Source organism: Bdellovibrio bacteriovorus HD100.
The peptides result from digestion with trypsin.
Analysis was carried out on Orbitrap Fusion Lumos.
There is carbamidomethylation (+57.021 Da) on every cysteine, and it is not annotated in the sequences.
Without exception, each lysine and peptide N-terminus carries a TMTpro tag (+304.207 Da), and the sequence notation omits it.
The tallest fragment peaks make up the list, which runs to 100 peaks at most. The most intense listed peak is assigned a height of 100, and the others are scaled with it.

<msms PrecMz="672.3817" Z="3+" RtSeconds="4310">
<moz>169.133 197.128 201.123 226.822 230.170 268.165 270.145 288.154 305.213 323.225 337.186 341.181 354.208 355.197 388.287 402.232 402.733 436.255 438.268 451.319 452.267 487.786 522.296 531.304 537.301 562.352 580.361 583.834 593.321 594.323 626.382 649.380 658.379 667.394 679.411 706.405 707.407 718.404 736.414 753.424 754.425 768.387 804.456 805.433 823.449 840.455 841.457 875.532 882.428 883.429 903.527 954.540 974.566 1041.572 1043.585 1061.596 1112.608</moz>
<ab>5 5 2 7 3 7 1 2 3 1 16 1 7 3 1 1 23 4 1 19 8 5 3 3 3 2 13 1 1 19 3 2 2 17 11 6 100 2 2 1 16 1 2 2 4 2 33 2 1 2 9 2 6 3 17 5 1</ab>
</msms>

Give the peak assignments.
451.319 y(1) +K
580.361 y(2) +E
667.394 y(3) +S
754.425 y(4) +S
841.457 y(5) +S
954.540 y(6) +I
1041.572 y(7) +S
1112.608 y(8) +A
436.255 b(1) +M
537.301 b(2) +T
594.323 b(3) +G
707.407 b(4) +L
804.456 b(5) +P
903.527 b(6) +V
974.566 b(7) +A
1061.596 b(8) +S
562.352 y(2)-18
649.380 y(3)-18
736.414 y(4)-18
823.449 y(5)-18
1043.585 b(8)-18
679.411 a(4)
875.532 a(6)
169.133 internal PV-28
197.128 internal PV
201.123 internal SI
268.165 internal GLP
270.145 internal SIS-18
288.154 internal SIS
355.197 internal PVAS
305.213 whole tag

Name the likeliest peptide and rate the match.
1. MTGLPVASISSSEK 0.99

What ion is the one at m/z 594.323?
m/z 594.323 = b(3); the first 3 residues (MTG), charge 1+.

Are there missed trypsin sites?
Count: 0.